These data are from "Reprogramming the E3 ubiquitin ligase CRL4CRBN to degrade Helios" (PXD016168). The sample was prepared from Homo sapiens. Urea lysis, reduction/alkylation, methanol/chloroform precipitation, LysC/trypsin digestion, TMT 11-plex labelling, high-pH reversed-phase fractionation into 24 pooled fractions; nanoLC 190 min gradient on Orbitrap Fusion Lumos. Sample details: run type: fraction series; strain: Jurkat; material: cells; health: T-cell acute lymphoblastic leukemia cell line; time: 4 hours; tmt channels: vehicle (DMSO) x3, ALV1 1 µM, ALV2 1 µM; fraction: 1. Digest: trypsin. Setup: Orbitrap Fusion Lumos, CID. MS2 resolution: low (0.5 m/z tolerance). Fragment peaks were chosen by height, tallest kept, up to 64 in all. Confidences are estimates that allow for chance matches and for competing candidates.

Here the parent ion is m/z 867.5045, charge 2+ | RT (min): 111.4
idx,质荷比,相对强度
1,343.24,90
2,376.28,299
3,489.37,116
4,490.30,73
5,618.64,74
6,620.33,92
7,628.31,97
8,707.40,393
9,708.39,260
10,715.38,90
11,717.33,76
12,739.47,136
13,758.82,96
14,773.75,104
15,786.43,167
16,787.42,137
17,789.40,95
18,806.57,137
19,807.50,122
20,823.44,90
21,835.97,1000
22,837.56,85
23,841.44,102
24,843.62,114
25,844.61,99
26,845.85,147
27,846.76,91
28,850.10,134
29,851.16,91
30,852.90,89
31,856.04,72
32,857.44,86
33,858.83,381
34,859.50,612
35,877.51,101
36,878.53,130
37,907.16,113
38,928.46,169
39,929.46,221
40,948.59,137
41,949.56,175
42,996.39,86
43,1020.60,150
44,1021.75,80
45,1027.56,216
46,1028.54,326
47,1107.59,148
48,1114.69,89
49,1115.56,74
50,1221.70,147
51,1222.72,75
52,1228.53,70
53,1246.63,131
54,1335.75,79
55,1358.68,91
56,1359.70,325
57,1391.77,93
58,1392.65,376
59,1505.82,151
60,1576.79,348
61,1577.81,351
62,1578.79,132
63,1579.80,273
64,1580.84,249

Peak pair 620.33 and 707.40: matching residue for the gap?
Here the gap is 87.07, a match for serine (S) with its residue mass of 87.03.

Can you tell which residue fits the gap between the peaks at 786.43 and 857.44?
Gap 71.01: alanine (A), residue mass 71.04.

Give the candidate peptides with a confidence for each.
- [+229.1629]-IGNNSAAAVSMLK[+229.1629], 99%

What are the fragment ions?
376.28 is y1+, 489.37 is y2+, 620.33 is y3+, 707.40 is y4+, 806.57 is y5+, 877.51 is y6+, 948.59 is y7+, 1391.77 is y12+, 343.24 is b1+, 628.31 is b4+, 715.38 is b5+, 786.43 is b6+, 857.44 is b7+, 928.46 is b8+, 1027.56 is b9+, 1114.69 is b10+, 1358.68 is b12+, 789.40 is y5-NH3+, 1228.53 is b11-NH3+, 858.83 is prec-H2O++, 1115.56 is b10+ isotope

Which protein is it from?
Proteasome subunit alpha type-4 (PSMA4, P25789), residues 164 to 176.